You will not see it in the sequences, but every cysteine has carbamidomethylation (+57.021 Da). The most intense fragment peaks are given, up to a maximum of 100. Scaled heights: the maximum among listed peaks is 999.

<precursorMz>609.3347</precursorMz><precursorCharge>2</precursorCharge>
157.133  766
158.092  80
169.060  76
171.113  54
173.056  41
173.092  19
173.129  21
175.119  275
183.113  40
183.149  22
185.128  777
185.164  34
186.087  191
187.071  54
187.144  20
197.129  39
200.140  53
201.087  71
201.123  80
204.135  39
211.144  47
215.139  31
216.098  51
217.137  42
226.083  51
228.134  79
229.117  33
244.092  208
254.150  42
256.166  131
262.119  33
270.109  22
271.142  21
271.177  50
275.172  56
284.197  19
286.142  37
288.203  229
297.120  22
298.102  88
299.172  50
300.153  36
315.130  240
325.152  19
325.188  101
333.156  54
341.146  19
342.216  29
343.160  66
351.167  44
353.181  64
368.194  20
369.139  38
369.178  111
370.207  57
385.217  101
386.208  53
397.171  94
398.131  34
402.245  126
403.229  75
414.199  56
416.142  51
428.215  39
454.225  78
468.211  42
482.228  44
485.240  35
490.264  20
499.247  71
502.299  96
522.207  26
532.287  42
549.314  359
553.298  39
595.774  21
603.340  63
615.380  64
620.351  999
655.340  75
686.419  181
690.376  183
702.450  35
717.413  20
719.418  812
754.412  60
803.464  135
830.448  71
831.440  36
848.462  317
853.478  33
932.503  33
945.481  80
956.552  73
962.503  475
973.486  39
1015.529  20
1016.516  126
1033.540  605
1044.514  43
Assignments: 157.133 [a2], 158.092 [y1-NH3], 171.113 [int(VA)], 175.119 [y1], 185.128 [b2], 186.087 [int(AN)], 200.140 [int(NI-CO)], 201.123 [int(EV-CO)], 216.098 [int(NE-CO)], 226.083 [int(NE-H2O)], 228.134 [int(NI)], 229.117 [int(EV)], 244.092 [int(NE)], 256.166 [b3], 262.119 [int(FN)], 271.177 [y2-NH3], 288.203 [y2], 297.120 [int(ANE-H2O)], 299.172 [int(LAN)], 300.153 [int(EVA)], 315.130 [int(ANE)], 325.152 [int(NEV-H2O)], 333.156 [int(AFN)], 342.216 [a4], 343.160 [int(NEV)], 353.181 [b4-NH3], 370.207 [b4], 385.217 [y3-NH3], 402.245 [y3], 414.199 [int(ANEV)], 428.215 [int(LANE)], 482.228 [b5-NH3], 499.247 [b5], 532.287 [y4-NH3], 549.314 [y4], 620.351 [y5], 719.418 [y6], 830.448 [y7-H2O], 831.440 [y7-NH3], 848.462 [y7], 945.481 [y8-NH3], 962.503 [y8], 1015.529 [y9-H2O], 1016.516 [y9-NH3], 1033.540 [y9]
Best candidate: ALANEVAFNIR (almost certain, 99%)
Molecular formula: C54H88N16O16; Theoretical neutral mass: 1216.6564 Da; Precursor error: -1.3 ppm; Share of listed intensity explained: 74%; Bond coverage: 9 of 10; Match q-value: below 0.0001; Protein: Mechanosensitive ion channel family protein (SPO1922, Q5LS48); Residues: 187-197; Species: Ruegeria pomeroyi

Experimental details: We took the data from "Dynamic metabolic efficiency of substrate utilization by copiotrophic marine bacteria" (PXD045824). Species in the dataset: Alteromonas macleodii and Ruegeria pomeroyi DSS-3. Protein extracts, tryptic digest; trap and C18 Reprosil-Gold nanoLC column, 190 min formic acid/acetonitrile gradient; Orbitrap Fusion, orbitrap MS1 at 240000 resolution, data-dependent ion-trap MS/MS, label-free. The sample: strain: DSS-3; material: cells; medium: acetate. The digest was prepared with trypsin. The instrument was Orbitrap Fusion.